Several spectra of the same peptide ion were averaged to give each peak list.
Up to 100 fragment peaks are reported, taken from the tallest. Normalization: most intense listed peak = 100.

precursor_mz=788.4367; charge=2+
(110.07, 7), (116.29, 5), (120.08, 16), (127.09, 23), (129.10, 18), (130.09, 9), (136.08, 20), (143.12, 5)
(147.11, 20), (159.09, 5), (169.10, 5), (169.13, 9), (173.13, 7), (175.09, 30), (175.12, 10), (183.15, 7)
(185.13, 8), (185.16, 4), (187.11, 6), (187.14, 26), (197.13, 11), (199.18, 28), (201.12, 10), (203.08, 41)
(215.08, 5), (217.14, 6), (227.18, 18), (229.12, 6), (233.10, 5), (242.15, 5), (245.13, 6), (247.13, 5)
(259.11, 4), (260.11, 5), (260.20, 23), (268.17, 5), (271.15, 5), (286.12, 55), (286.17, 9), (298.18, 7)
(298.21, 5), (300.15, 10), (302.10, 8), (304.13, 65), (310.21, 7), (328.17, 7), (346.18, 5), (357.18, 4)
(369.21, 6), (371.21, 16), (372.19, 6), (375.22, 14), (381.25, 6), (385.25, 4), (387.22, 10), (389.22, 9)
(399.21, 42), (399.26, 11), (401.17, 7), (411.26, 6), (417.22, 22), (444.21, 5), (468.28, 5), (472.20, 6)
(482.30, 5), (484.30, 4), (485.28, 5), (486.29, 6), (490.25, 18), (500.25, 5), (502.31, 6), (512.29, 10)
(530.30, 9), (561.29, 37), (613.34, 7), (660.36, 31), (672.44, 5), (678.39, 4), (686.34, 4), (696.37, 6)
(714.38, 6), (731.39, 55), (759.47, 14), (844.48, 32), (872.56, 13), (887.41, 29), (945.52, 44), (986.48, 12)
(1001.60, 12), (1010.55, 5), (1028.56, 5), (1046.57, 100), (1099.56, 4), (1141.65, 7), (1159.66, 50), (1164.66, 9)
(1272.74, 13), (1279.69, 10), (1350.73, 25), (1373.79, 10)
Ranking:
#1 AMTLLTTLAVADDIK (near certain)
Modifications: none
Monoisotopic mass: 1574.8589 Da
Bonds covered: 13 of 14
Protein match: Uncharacterized tRNA/rRNA methyltransferase LasT (lasT, P37005)
Order not fixed by the main ion series: A1-M2
Annotated peaks:
y1-H2O	129.10
y1-NH3	130.09
y1	147.11
a2	175.09
int LA	185.13
int LL-CO	199.18
int DI-CO	201.12
b2	203.08
int MT-H2O	215.08
int LL	227.18
int DI	229.12
int MT	233.10
int AVA	242.15
y2	260.20
int TLA-H2O	268.17
b3-H2O	286.12
int TLA	286.17
int ADD	302.10
b3	304.13
int MTL-H2O	328.17
int MTL	346.18
int AVAD	357.18
y3	375.22
int TLAV	385.25
int TTLA	387.22
a4	389.22
b4-H2O	399.21
int VADD	401.17
b4	417.22
y4	490.25
a5	502.31
b5-H2O	512.29
b5	530.30
y5	561.29
b6-H2O	613.34
y6	660.36
y13-H2O++	678.39
b7-H2O	714.38
y7	731.39
y8	844.48
y9	945.52
y10-H2O	1028.56
y10	1046.57
y11-H2O	1141.65
y11	1159.66
y12	1272.74
y13	1373.79

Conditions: Source organism: Escherichia coli. These are HCD spectra.